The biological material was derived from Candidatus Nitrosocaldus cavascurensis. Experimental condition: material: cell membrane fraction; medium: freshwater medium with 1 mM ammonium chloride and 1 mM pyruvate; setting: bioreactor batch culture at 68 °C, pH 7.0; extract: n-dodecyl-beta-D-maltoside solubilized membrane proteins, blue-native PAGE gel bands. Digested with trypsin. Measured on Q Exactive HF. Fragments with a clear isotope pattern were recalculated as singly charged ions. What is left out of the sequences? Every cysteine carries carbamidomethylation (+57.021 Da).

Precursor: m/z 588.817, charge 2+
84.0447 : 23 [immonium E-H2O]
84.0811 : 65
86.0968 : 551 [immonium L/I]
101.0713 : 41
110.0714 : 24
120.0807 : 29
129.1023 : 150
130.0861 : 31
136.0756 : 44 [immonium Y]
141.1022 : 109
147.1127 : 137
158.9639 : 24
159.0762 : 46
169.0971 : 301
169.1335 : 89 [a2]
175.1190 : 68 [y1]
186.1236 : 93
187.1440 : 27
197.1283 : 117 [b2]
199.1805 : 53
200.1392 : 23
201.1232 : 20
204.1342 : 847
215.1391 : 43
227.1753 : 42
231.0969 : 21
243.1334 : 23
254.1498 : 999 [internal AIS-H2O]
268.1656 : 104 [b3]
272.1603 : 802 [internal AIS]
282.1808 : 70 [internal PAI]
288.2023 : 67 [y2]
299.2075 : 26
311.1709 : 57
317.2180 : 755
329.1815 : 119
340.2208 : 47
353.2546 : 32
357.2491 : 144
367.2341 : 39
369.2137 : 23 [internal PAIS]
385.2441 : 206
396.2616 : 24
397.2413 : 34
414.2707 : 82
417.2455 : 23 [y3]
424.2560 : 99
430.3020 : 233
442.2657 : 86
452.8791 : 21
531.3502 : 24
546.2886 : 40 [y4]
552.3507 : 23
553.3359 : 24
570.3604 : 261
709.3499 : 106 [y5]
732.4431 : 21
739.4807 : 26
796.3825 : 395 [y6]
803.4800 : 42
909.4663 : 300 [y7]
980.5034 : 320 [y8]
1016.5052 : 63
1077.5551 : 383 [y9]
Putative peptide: VPAISYEELR
Assignment confidence: 0.99
Chemical formula: C53H85N13O17; Intensity explained: 49%; Bonds covered: 9 of 9; Source protein: Uncharacterized protein (NCAV_1485, A0A2K5ASN8); Residues: 120-129; Organism: Candidatus Nitrosocaldus